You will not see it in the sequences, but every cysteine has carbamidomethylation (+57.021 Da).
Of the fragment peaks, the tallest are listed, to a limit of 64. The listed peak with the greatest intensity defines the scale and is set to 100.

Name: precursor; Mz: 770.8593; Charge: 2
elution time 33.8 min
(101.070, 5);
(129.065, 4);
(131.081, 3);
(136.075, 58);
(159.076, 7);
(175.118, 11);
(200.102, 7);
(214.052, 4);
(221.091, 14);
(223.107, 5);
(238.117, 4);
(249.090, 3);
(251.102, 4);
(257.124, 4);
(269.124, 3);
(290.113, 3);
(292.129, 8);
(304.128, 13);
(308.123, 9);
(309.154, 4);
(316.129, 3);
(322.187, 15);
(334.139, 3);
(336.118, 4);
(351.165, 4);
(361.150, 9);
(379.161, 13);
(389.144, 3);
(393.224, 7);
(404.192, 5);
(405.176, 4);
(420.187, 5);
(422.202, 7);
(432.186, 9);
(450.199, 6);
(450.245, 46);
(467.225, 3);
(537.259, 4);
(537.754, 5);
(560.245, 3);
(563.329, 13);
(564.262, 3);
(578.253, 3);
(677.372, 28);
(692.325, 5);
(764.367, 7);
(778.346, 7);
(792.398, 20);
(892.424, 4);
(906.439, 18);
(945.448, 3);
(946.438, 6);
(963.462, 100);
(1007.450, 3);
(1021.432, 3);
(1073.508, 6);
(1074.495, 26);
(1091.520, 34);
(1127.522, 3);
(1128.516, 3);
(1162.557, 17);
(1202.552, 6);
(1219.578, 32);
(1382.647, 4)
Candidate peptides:
* ASYGAQGNDNIGAFR - 0.99
Mods: none
Molecular formula: C65H97N21O23
Error: -1.7 ppm
Matched intensity: 88%
Cleavages seen: 13 of 14
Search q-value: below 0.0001
Measured neutral mass: 1539.704 Da
Stretches of unproven order: A1-S2
Peak labels:
963.462 → y9
136.075 → imm Y
450.245 → y4
1091.520 → y10
1219.578 → y12
677.372 → y6
1074.495 → y10-NH3
792.398 → y7
906.439 → y8
1162.557 → y11
322.187 → y2
221.091 → internal YG
563.329 → y5
379.161 → b4
304.128 → b3-H2O
175.118 → y1
308.123 → internal SYG
432.186 → b5-H2O
361.150 → b4-H2O
292.129 → internal YGA
393.224 → y3
159.076 → b2
422.202 → a5
200.102 → internal AQ
1073.508 → y10-H2O
1202.552 → y12-NH3
946.438 → y9-NH3
450.199 → b5
101.070 → imm Q
537.754 → y10-NH3²⁺
223.107 → internal SY-CO
420.187 → internal YGAQ
257.124 → internal GAQ
251.102 → internal SY
129.065 → internal GA
1382.647 → y13
351.165 → a4
537.259 → y10-H2O²⁺
131.081 → a2
945.448 → y9-H2O
290.113 → internal SYG-H2O
560.245 → b6-H2O
578.253 → b6

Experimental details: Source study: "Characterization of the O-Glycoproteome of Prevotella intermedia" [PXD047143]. Sample from Prevotella intermedia ATCC 25611 = DSM 20706. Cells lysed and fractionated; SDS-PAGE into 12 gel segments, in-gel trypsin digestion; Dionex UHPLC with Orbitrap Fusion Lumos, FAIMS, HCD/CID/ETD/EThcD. Sample details: strain: ATCC 25611. The protease here was trypsin. Acquired on Orbitrap Fusion Lumos.